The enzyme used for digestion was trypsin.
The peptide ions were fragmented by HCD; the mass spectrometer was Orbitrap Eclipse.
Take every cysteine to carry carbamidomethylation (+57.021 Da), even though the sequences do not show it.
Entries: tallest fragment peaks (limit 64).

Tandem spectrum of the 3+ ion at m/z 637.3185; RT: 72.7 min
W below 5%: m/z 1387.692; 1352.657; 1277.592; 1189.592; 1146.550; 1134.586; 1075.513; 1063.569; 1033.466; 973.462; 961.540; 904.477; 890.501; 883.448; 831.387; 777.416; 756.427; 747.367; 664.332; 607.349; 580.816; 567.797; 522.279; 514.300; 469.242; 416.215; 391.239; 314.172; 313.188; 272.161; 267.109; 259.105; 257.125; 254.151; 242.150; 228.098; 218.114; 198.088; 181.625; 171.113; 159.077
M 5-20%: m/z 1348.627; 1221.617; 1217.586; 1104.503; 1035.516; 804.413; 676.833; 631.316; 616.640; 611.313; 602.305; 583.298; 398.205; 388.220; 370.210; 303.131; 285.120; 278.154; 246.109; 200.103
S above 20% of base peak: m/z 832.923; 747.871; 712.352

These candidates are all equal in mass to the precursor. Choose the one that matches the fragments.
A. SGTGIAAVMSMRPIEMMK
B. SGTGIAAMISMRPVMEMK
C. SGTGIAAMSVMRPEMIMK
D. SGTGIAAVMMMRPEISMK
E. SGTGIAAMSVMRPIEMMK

C, peptide SGTGIAAMSVMRPEMIMK. How many b and y ions match? 13 for A, 13 for B, 19 for C, 11 for D and 17 for E.

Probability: 0.99
Fragment ions: 747.871 [y13++], 712.352 [y12++], 832.923 [y15++], 285.120 [b4-H2O], 804.413 [y14++], 278.154 [y2], 676.833 [y11++], 388.220 [a5], 398.205 [b5-H2O], 303.131 [b4], 1221.617 [y10], 611.313 [y10++], 631.316 [prec-H2O+++], 602.305 [y10-H2O++], 246.109 [b3], 1035.516 [y8], 883.448 [y16++], 242.150 [int(GIA)], 416.215 [b5], 469.242 [b6-H2O], 254.151 [int(TGI-H2O)], 1352.657 [y11], 228.098 [b3-H2O], 171.113 [int(GI)], 522.279 [y4], 159.077 [int(GT)], 391.239 [y3], 1134.586 [y9], 904.477 [y7], 218.114 [a3], 272.161 [int(TGI)], 313.188 [int(GIAA)], 567.797 [y9++]